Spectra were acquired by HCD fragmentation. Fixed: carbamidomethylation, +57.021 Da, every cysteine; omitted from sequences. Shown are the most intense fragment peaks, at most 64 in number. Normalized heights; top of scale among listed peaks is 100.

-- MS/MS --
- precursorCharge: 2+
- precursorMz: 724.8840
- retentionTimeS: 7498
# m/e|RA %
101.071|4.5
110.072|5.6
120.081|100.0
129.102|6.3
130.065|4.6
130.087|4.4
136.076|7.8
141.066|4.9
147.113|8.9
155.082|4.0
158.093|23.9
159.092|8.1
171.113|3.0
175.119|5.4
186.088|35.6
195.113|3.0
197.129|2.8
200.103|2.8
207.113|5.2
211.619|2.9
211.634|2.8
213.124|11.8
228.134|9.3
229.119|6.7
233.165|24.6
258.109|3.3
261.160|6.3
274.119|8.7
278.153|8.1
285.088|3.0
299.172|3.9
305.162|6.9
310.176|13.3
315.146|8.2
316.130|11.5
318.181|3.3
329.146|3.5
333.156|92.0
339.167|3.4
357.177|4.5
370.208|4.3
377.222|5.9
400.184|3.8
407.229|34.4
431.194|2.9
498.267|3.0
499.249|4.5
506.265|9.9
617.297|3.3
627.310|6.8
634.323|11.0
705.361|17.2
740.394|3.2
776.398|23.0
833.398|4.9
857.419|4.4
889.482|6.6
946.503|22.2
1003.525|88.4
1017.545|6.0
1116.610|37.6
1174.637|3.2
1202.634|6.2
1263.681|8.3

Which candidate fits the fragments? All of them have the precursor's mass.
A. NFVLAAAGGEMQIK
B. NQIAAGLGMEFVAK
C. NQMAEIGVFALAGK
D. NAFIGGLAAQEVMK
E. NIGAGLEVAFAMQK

Option: D; peptide: NAFIGGLAAQEVMK. Matched b and y fragment ions: 2 for A, 2 for B, 1 for C, 14 for D and 2 for E.

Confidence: almost certain
Annotation:
* 147.11 = y1
* 278.15 = y2
* 377.22 = y3
* 506.27 = y4
* 634.32 = y5
* 705.36 = y6
* 776.40 = y7
* 889.48 = y8
* 946.50 = y9
* 1003.53 = y10
* 1116.61 = y11
* 1263.68 = y12
* 186.09 = b2
* 333.16 = b3
* 129.10 = y1-H2O
* 130.09 = y1-NH3
* 617.30 = y5-NH3
* 315.15 = b3-H2O
* 316.13 = b3-NH3
* 158.09 = a2
* 305.16 = a3
* 171.11 = int(IG)
* 200.10 = int(AQ)
* 228.13 = int(IGG)
* 229.12 = int(EV)
* 233.17 = int(FI-CO)
* 258.11 = int(QE)
* 261.16 = int(FI)
* 299.17 = int(GGLA)
* 318.18 = int(FIG)
* 329.15 = int(AQE)
* 339.17 = int(QEV-H2O)
* 357.18 = int(QEV)
* 400.18 = int(AAQE)
* 101.07 = Q immonium
* 120.08 = F immonium